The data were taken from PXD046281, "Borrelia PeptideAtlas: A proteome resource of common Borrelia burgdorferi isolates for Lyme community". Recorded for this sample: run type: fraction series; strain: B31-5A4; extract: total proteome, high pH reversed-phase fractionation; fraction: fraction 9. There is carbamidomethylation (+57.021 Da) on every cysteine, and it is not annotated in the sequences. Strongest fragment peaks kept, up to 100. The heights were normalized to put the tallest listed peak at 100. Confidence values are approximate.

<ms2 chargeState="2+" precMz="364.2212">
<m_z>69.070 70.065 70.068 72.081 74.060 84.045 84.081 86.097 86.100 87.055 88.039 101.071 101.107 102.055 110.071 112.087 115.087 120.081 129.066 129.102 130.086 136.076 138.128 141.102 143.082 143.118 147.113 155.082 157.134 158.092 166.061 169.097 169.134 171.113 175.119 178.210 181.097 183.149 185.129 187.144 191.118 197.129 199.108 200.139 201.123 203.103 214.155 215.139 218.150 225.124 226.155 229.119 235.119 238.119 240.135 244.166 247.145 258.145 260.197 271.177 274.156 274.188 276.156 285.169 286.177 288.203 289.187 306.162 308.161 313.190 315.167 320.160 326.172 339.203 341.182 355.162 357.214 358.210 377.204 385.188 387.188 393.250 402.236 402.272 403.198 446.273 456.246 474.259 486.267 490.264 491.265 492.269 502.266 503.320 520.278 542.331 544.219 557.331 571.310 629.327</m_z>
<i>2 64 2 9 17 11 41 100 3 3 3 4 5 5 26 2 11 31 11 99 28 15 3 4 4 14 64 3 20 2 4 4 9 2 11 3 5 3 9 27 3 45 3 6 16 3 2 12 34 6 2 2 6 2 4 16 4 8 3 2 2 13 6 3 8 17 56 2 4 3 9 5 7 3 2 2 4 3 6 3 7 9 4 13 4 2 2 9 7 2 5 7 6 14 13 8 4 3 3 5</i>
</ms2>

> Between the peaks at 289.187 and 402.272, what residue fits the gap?
The distance between the peaks is 113.085, which fits the residue mass of leucine or isoleucine (L/I), 113.084.

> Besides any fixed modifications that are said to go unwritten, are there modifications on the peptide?
Yes. To report: cyclisation to pyroglutamate on the N-terminus.

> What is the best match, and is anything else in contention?
(pyro)-EITIAAK (0.99)

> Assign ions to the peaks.
mz,ion
74.06,imm. T
84.05,a1
84.08,imm. K-NH3
86.10,imm. L/I
101.11,imm. K
102.06,imm. E
129.10,y1-H2O
130.09,y1-NH3
147.11,y1
197.13,a2
200.14,y2-H2O
201.12,y2-NH3
218.15,y2
225.12,b2
271.18,y3-H2O
286.18,int. TIA
289.19,y3
308.16,b3-H2O
326.17,b3
357.21,int. TIAA
402.27,y4
503.32,y5

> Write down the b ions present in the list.
b2 and b3.

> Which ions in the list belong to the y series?
y1, y2, y3, y4 and y5.